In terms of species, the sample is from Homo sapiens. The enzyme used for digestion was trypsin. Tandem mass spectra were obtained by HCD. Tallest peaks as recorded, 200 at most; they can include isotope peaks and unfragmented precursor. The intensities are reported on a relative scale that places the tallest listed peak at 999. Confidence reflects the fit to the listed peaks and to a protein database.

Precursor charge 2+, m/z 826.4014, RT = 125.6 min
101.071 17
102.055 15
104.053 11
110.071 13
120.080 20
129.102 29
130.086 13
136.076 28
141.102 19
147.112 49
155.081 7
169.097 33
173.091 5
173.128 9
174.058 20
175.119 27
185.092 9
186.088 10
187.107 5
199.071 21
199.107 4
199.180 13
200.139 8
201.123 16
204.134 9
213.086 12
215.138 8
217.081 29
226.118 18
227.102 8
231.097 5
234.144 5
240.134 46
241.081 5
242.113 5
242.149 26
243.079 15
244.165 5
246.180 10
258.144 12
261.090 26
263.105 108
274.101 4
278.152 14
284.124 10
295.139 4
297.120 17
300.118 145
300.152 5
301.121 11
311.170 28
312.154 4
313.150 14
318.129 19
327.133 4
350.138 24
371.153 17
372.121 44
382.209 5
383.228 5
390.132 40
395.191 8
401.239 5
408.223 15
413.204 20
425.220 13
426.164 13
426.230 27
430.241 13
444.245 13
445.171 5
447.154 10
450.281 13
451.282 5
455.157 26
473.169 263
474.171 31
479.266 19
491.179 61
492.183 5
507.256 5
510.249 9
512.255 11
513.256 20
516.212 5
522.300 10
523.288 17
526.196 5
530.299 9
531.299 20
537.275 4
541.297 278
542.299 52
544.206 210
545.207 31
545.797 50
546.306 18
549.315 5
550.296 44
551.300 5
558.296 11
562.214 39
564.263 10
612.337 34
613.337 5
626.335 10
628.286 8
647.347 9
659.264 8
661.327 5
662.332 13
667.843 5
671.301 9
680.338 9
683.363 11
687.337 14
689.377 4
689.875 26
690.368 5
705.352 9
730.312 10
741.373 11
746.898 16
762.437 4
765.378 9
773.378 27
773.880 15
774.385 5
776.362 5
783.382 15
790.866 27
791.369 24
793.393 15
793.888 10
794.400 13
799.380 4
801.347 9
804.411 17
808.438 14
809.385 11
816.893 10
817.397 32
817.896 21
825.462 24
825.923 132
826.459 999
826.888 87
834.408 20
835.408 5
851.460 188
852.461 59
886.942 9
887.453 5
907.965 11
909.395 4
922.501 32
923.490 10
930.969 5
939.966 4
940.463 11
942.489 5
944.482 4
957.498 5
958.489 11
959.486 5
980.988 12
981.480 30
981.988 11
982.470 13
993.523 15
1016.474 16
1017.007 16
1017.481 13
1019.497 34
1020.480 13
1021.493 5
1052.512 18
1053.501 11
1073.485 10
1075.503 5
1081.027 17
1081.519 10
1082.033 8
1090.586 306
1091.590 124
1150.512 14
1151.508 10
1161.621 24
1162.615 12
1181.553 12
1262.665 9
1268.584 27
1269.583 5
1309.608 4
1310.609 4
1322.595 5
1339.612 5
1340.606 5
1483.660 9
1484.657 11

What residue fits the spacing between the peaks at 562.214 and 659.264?
Here the gap is 97.050, a match for proline (P) with its residue mass of 97.053.

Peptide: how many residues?
17 residues in total.

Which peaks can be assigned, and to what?
147.112 y1
444.245 y4
541.297 y5
612.337 y6
851.460 y9
426.230 y9 2+
922.501 y10
1090.586 y12
545.797 y12 2+
1161.621 y13
1262.665 y14
174.058 b1
261.090 b2
390.132 b3
491.179 b4
562.214 b5
659.264 b6
730.312 b7
801.347 b8
129.102 y1-H2O
130.086 y1-NH3
258.144 y2-H2O
523.288 y5-H2O
243.079 b2-H2O
372.121 b3-H2O
473.169 b4-H2O
544.206 b5-H2O
817.397 prec-H2O 2+
141.102 AP-CO internal
155.081 TA-H2O internal
169.097 AP internal
173.091 TA internal
199.071 SE-H2O internal
213.086 ET-H2O internal
217.081 SE internal
231.097 ET internal
240.134 APA internal
300.118 SET-H2O internal
311.170 APAA internal
318.129 SET internal
395.191 PPAE internal
408.223 PAAPA internal
102.055 imm. E
104.053 imm. M
301.121 SET-H2O internal iso1
474.171 b4-H2O iso1
492.183 b4 iso1
542.299 y5 iso1
545.207 b5-H2O iso1
613.337 y6 iso1
817.896 prec-H2O 2+ iso1
852.461 y9 iso1
1091.590 y12 iso1
1162.615 y13 iso1

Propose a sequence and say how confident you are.
(ac)-MSETAPAAPAAAPPAEK (confidence 0.99)

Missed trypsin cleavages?
No missed cleavages.

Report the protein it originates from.
Histone H1.2 (H1-2, P16403), residues 1 to 17.

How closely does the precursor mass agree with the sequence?
The calculated m/z is 826.4034, so the error is -2.5 ppm.

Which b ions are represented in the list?
b1, b2, b3, b4, b5, b6, b7 and b8.